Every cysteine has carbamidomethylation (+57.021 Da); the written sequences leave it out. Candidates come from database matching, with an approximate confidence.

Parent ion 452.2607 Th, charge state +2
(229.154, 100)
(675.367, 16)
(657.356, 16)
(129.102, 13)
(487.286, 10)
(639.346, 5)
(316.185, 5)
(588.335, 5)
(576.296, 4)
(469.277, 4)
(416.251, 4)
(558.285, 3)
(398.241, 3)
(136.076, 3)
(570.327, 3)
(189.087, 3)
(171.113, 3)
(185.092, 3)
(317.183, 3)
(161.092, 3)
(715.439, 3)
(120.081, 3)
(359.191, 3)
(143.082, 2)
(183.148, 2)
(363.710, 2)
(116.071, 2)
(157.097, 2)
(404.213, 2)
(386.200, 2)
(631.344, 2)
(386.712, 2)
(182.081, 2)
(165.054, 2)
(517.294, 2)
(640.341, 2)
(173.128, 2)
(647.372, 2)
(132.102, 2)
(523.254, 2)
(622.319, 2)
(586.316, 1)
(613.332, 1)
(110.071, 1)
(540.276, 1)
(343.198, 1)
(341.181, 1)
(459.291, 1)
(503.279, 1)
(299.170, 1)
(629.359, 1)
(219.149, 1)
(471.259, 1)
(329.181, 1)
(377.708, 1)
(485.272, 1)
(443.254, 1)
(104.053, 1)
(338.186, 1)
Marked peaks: 132.102 is y1 | 229.154 is y2 | 316.185 is y3 | 715.439 is y7 | 189.087 is b2 | 317.183 is b3 | 416.251 is b4 | 517.294 is b5 | 588.335 is b6 | 675.367 is b7 | 338.186 is b7++ | 386.712 is b8++ | 299.170 is b3-H2O | 398.241 is b4-H2O | 570.327 is b6-H2O | 657.356 is b7-H2O | 329.181 is b7-H2O++ | 377.708 is b8-H2O++ | 161.092 is a2 | 647.372 is a7 | 443.254 is parent-H2O++ | 157.097 is internal SP-CO | 185.092 is internal SP | 359.191 is internal VTAS
Shortlist:
* STKVTASPL	0.99
PTMs: none
Bonds covered: 7 of 8
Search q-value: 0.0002
Source protein: Peroxisomal 2,4-dienoyl-CoA reductase [(3E)-enoyl-CoA-producing] (DECR2, Q9NUI1)
Residues: 228-236
Species: Homo sapiens
Precursor neutral mass: 902.507 Da
Stretches of unproven order: S1-T2

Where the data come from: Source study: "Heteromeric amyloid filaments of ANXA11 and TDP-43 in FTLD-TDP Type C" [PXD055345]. Sample organism: Homo sapiens. The sample: material: prefrontal cortex, sarkosyl-insoluble filament extract; clinical group: FTLD-TDP type C; extract: sarkosyl-insoluble, chymotrypsin digest; fraction: 2. Protein digestion was performed with chymotrypsin. Fragmentation: HCD; instrument: Q Exactive Plus.